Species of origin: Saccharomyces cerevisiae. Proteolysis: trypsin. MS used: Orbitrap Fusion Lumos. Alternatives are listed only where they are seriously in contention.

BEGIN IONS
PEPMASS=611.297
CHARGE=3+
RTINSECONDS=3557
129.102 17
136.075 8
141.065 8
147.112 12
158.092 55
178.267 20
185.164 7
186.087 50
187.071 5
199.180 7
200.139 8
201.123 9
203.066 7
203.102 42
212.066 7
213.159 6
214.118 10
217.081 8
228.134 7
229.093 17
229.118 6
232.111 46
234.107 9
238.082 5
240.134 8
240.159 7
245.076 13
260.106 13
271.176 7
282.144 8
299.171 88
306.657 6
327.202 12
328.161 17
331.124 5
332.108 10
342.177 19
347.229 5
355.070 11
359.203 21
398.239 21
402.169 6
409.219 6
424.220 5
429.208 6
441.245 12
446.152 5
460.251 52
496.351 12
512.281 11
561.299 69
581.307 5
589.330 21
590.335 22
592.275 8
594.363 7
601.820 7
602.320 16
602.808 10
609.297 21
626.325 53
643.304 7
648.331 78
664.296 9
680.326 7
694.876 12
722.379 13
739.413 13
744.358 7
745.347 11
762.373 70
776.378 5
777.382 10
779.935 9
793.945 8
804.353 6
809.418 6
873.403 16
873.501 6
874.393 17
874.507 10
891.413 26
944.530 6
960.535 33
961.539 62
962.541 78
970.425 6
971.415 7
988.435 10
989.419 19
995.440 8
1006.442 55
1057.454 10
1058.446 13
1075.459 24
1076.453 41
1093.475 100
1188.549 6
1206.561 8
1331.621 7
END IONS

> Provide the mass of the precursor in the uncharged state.
Result 1830.869 Da; calc: (m/z − 1.00728) × 3.

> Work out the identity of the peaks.
y(2) +PS = 203.10; y(3) +R = 359.20; y(4) +T = 460.25; y(5) +T = 561.30; y(6) +S = 648.33; y(7) +N = 762.37; y(8) +E = 891.41; y(9) +D = 1006.44; y(10) +S = 1093.48; y(11) +L = 1206.56; b(2) +NA = 186.09; b(3) +I = 299.17; b(4) +V = 398.24; b(5) +N = 512.28; b(6) +N = 626.33; b(7) +L = 739.41; y(3)-NH3 = 342.18; y(7)-H2O = 744.36; y(7)-NH3 = 745.35; y(8)-H2O = 873.40; y(8)-NH3 = 874.39; y(9)-H2O = 988.44; y(9)-NH3 = 989.42; y(10)-H2O = 1075.46; y(10)-NH3 = 1076.45; y(11)-H2O = 1188.55; b(3)-NH3 = 282.14; b(6)-NH3 = 609.30; b(7)-NH3 = 722.38; b(8)-NH3 = 809.42; a(2) = 158.09; a(3) = 271.18; int. IV-CO = 185.16; int. NL-CO = 200.14; int. LS = 201.12; int. SD = 203.07; int. IV = 213.16; int. VN = 214.12; int. DE-CO = 217.08; int. NL = 228.13; int. NN = 229.09; int. DE = 245.08; int. IVN = 327.20; int. VNN = 328.16; int. ENS = 331.12; int. SDE = 332.11; int. NNLS = 429.21; int. IVNN = 441.25; int. SDEN = 446.15

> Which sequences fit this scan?
NAIVNNLSDENSTTRPS
Probability: 99%

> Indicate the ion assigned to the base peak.
m/z 1093.475 is due to y(10), that is, the last 10 residues (SDENSTTRPS), charge 1+.

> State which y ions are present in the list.
y2, y3, y4, y5, y6, y7, y8, y9, y10 and y11.

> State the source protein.
Shugoshin (SGO1, Q08490), residues 511 to 527.